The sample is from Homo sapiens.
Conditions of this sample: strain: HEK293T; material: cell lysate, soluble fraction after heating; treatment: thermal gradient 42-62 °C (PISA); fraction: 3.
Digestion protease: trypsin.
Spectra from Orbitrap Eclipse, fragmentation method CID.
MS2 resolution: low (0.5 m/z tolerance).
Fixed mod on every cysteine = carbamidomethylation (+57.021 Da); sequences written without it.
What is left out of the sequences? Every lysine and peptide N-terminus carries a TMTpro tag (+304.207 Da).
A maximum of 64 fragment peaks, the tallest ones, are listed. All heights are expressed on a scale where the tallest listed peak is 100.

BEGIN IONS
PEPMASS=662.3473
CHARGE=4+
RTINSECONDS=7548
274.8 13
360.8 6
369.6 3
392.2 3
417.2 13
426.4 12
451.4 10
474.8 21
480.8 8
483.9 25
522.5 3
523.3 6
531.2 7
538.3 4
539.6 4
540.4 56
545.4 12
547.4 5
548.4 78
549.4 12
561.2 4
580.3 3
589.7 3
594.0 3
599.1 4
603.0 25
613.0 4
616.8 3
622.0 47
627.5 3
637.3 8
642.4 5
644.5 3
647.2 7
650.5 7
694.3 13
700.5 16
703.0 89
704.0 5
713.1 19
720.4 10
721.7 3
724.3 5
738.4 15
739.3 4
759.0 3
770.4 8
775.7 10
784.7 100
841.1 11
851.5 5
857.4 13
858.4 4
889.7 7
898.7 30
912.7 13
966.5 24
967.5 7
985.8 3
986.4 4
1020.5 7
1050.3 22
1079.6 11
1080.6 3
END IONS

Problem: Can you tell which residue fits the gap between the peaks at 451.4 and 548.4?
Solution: Peak-to-peak difference 97.0; matches proline (P), residue mass 97.1.

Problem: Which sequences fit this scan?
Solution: SMGGTLDLYSIDEHFQPK (confidence 99%)

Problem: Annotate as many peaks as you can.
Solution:
y2 2+ 274.8
b1 392.2
b6 2+ 426.4
y1 451.4
y5 2+ 480.8
b7 2+ 483.9
b2 523.3
b8 2+ 540.4
y6 2+ 545.4
y2 548.4
y2 iso1 549.4
b3 580.3
y7 2+ 603.0
b9 2+ 622.0
b4 637.3
y9 2+ 703.0
b11-H2O 2+ 713.1
b5-H2O 720.4
b5 738.4
b5 iso1 739.3
b12-H2O 2+ 770.4
y10-H2O 2+ 775.7
y10 2+ 784.7
y11 2+ 841.1
b6 851.5
y12 2+ 898.7
b14 2+ 912.7
b7 966.5
b7 iso1 967.5
b16 2+ 1050.3
b8 1079.6
b8 iso1 1080.6

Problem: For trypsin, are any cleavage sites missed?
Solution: There are none.